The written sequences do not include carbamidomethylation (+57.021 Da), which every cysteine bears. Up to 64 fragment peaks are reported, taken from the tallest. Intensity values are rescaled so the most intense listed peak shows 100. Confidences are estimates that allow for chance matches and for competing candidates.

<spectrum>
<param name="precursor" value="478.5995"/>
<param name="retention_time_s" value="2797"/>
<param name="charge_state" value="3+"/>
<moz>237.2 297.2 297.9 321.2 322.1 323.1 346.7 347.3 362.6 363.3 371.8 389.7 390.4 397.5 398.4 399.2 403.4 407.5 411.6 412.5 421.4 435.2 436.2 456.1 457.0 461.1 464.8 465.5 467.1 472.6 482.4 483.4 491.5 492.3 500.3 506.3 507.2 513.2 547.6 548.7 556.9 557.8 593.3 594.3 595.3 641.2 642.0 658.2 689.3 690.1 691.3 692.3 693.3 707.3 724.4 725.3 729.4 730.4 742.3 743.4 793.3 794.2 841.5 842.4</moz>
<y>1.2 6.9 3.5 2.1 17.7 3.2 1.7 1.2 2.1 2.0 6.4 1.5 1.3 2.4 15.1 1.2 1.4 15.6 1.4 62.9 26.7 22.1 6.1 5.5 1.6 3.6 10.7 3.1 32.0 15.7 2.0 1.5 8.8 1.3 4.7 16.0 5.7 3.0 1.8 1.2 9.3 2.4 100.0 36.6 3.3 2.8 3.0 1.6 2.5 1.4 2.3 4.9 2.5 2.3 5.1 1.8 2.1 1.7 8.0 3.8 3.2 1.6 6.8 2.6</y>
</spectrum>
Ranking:
* (+43.01)-SVLRDEKGALFR: 0.25
Neutral mass: 1432.777 Da
Assignments: 435.2: y3; 322.1: y2; 506.3: y4; 472.6: precursor-H2O+++; 464.8: b8++; 556.9: b10++; 491.5: b9-H2O++; 507.2: y4 M+1; 500.3: b9++; 691.3: y6

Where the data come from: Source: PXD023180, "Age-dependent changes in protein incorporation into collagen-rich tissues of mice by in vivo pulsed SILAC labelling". Sampled organism(s): Mus musculus. Sample details: treatment: pulsed SILAC heavy lysine diet. Protein cleavage by trypsin. These are CID spectra. Fragment m/z values are accurate only to about 0.5.